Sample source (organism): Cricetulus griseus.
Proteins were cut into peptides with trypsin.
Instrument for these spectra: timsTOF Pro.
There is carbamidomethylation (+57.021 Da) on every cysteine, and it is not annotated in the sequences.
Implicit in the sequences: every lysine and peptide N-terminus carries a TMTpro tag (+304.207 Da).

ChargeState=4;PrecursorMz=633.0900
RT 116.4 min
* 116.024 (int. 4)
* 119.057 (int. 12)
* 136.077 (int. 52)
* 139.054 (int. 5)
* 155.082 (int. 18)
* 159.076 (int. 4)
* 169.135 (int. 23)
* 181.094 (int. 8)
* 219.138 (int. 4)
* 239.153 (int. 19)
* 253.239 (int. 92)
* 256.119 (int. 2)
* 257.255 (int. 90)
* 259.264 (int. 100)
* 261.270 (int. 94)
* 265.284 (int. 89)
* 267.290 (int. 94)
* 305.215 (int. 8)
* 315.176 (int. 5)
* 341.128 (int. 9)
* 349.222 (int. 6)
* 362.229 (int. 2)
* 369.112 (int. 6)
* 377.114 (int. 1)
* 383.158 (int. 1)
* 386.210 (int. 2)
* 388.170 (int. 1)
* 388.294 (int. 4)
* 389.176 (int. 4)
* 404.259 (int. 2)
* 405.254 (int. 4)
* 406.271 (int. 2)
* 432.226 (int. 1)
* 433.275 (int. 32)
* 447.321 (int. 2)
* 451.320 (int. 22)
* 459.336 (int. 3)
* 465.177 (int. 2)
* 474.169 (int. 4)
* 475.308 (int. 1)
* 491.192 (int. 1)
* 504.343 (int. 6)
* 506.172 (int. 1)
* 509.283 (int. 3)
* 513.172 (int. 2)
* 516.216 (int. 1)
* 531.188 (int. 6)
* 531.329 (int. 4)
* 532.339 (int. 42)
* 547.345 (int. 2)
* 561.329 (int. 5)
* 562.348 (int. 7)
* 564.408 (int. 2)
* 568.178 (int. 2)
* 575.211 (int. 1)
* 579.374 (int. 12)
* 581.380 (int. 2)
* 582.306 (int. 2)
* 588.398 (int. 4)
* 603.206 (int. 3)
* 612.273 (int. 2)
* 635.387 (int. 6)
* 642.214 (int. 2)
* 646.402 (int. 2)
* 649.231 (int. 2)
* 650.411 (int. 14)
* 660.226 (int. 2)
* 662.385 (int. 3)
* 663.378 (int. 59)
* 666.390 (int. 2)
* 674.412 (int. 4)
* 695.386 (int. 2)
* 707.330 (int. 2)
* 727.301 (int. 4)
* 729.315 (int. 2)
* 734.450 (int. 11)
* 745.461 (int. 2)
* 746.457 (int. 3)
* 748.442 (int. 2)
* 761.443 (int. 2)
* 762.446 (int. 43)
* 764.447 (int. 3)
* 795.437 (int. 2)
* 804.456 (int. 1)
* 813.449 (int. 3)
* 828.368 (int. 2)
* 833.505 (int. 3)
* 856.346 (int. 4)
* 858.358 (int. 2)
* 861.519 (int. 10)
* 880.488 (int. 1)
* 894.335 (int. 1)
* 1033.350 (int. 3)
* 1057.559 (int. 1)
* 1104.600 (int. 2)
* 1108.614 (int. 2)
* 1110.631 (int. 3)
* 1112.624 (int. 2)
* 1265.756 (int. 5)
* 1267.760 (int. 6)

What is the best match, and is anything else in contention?
QVMVVPVGPTCDEYAQK 99%

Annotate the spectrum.
451.32 y1, 579.37 y2, 650.41 y3, 1057.56 y6, 433.28 b1, 532.34 b2, 663.38 b3, 762.45 b4, 861.52 b5, 562.35 y2-17, 504.34 a2, 635.39 a3, 734.45 a4, 377.11 internal TCD, 603.21 internal PTCDE, 136.08 immonium Y, 305.22 cleaved tag